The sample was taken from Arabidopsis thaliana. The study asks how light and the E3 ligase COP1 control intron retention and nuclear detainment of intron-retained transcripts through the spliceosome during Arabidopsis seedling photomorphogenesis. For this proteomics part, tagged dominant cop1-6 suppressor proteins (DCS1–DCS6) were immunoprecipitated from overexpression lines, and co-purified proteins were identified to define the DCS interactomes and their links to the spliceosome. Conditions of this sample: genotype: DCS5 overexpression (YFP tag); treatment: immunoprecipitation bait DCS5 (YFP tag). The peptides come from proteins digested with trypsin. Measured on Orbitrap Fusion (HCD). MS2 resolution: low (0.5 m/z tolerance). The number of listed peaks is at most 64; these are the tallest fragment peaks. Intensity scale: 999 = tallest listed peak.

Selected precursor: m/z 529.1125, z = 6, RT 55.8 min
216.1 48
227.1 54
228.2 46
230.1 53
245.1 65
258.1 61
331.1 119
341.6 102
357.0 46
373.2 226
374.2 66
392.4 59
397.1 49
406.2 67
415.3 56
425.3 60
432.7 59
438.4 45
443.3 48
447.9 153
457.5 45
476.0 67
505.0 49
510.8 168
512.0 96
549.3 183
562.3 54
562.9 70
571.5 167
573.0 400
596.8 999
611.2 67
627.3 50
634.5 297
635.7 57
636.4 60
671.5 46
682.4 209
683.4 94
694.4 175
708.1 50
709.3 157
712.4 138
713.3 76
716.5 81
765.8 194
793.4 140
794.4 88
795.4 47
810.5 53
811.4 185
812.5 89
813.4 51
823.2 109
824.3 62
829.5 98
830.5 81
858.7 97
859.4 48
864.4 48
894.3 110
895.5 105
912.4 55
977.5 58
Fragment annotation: 373.2 = y3 | 682.4 = y6 | 810.5 = y7 | 765.8 = y13²⁺ | 823.2 = y14²⁺ | 549.3 = y14³⁺ | 858.7 = y15²⁺ | 573.0 = y15³⁺ | 596.8 = y16³⁺ | 634.5 = y17³⁺ | 230.1 = b2 | 611.2 = b5 | 712.4 = b6 | 811.4 = b7 | 912.4 = b8 | 571.5 = b10²⁺ | 258.1 = y2-H2O | 694.4 = b6-H2O | 793.4 = b7-H2O | 894.3 = y16²⁺ or b8-H2O | 374.2 = y3 13C | 683.4 = y6 13C | 713.3 = b6 13C | 812.5 = b7 13C
Rank 1: TQHDETVTNDEIAADLKEHVIKPVIPEK (confidence 0.99)
Monoisotopic mass: 3168.6303 Da
Bonds covered: 14 of 27
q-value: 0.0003
Specificity: one end was not made by the enzyme
Residues whose order the peaks leave open: T1-Q2, H3-E5, N9-D10, L16-I21, P23-I25, P26-K28